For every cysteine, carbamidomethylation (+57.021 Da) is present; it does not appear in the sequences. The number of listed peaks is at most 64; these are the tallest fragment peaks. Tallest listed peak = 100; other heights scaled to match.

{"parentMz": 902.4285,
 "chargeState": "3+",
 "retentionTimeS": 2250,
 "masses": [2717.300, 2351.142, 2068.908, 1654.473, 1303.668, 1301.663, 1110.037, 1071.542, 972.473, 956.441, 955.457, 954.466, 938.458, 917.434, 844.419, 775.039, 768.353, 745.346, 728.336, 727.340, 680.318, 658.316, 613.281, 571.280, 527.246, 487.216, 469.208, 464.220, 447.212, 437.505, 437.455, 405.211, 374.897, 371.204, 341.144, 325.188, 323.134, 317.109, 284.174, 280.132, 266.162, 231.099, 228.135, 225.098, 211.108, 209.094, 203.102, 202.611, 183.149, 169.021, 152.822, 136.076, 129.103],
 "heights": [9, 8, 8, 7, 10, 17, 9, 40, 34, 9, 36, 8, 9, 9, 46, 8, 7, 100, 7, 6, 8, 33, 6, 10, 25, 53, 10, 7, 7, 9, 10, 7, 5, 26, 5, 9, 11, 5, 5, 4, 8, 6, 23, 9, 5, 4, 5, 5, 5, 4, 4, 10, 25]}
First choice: DNKEPLNSDVQYTEVQVSSAESHK as its M+1 isotope [80%]; or DNKEPLNSDVQ[+0.9840]YTEVQVSSAESHK [5%]; or DNKEPLN[+0.9840]SDVQYTEVQVSSAESHK [5%]
Protein's organism: Homo sapiens
Assignments for the leading candidate: y1-H2O 129.103 | Y immonium 136.076 | internal-TE-CO 203.102 | internal-SH 225.098 | internal-LN 228.135 | internal-TE 231.099 | y2-H2O 266.162 | y2 284.174 | internal-NSD 317.109 | internal-PLN 325.188 | b3-NH3 341.144 | y3 371.204 | b4-H2O 469.208 | b4 487.216 | internal-PLNSD 527.246 | y5 571.280 | y6 658.316 | b6-NH3 680.318 | y7-H2O 727.340 | y7-H2O 13C 728.336 | y7 745.346 | y8 844.419 | y9-H2O 954.466 | y9-NH3 955.457 | y9 972.473 | y10 1071.542

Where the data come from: Material from Homo sapiens was analysed. The peptide ions were fragmented by HCD.